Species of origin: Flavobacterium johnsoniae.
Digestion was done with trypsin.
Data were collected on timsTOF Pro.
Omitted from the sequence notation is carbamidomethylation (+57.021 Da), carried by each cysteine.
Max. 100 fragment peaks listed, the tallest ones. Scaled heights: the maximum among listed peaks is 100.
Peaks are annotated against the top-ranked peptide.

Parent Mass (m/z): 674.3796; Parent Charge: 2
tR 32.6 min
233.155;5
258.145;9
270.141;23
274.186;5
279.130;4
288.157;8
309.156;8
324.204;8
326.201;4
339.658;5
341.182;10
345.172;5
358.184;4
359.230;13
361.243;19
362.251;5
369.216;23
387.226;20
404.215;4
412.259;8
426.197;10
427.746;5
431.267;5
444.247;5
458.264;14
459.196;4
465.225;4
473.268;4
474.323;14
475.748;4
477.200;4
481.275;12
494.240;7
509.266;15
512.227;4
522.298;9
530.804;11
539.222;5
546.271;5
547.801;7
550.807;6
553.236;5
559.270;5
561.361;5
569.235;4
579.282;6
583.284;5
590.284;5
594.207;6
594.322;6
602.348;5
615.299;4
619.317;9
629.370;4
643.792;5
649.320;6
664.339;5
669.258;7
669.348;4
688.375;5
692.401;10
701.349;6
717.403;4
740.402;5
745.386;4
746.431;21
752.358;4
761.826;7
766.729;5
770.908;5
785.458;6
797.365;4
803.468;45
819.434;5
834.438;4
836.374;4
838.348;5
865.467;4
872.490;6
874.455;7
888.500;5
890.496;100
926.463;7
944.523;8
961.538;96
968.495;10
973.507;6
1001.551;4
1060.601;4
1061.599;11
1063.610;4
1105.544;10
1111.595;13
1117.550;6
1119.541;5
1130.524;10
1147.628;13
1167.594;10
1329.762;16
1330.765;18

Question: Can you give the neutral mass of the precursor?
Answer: The calculation (m/z − 1.00728) × 2 returns 1346.745 Da.

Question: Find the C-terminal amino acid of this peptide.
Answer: Lysine (K)

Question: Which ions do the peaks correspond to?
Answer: {"y(3)": 361.243, "y(4)": 474.323, "y(5)": 561.361, "y(7)": 746.431, "y(8)": 803.468, "y(9)": 890.496, "y(10)": 961.538, "y(10) 2+": 481.275, "y(11)": 1060.601, "y(11) 2+": 530.804, "y(12)": 1147.628, "b(3)": 288.157, "b(4)": 387.226, "b(5)": 458.264, "y(8)-H2O": 785.458, "y(9)-H2O": 872.490, "y(10)-NH3": 944.523, "y(11)-NH3 2+": 522.298, "b(3)-H2O": 270.141, "b(4)-H2O": 369.216, "a(4)": 359.230, "int(SVA)": 258.145}

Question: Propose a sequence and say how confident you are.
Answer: SLSVASGANSITLK
Posterior probability: 99%

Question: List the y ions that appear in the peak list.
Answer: y3, y4, y5, y7, y8, y9, y10, y11 and y12.

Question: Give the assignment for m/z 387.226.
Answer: The peak at m/z 387.226 is the ion b(4), which here means the first 4 residues (SLSV), charge 1+.

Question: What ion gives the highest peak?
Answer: m/z 890.496 is identified as y(9), representing the last 9 residues (SGANSITLK), charge 1+.